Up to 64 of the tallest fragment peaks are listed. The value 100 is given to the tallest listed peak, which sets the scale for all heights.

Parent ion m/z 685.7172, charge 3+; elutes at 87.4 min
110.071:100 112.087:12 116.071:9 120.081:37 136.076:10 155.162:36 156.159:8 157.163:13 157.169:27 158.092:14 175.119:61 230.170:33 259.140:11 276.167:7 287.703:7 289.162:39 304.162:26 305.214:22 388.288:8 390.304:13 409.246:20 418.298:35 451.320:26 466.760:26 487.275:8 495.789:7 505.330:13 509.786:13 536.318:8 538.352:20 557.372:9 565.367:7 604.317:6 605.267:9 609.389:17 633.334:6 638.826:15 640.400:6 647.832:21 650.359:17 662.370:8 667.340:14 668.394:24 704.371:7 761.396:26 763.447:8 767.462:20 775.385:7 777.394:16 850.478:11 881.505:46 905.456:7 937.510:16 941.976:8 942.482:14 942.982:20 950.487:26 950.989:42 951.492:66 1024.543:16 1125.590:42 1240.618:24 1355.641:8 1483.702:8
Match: (tmtpro)-LSYVNHAEDLASK(tmtpro) - almost certain
Modified residues: a TMTpro tag on the N-terminus and a TMTpro tag on K13
Calculated monoisotopic mass: 2054.1293 Da
Precursor mass error: +0.2 ppm
Cleavages seen: 10 of 12
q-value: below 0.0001
Protein match: Cyclin-dependent kinase 14 (CDK14, O94921)
Location: 386-398
Protein's organism: Homo sapiens
Order not shown by the fragments: A7-D9
Peaks accounted for:
m/z 451.320: y1 +K(tmtpro)
m/z 538.352: y2 +S
m/z 609.389: y3 +A
m/z 418.298: b1 +(tmtpro)-L
m/z 505.330: b2 +S
m/z 668.394: b3 +Y
m/z 767.462: b4 +V
m/z 881.505: b5 +N
m/z 509.786: b6(2+) +H
m/z 667.340: b9(2+) +AED
m/z 390.304: a1
m/z 640.400: a3
m/z 110.071: immonium H
m/z 136.076: immonium Y
m/z 305.214: cleaved tag
Apparently also in the isolation window: (tmtpro)-IRQDDTSSSINFLTR, charge 3, m/z 686.37; its peaks: y1 175.119, y2 276.167, y4 536.318, y5 650.359, y6 763.447, y7 850.478, y8 937.510, y9 1024.543, y10 1125.590, y11 1240.618, y12 1355.641, y13 1483.702

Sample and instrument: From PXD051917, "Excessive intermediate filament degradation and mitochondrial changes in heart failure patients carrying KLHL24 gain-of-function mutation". The sample analysed here came from Homo sapiens. The sample was digested using trypsin. MS2 spectra: HCD, acquired on Orbitrap Exploris 480.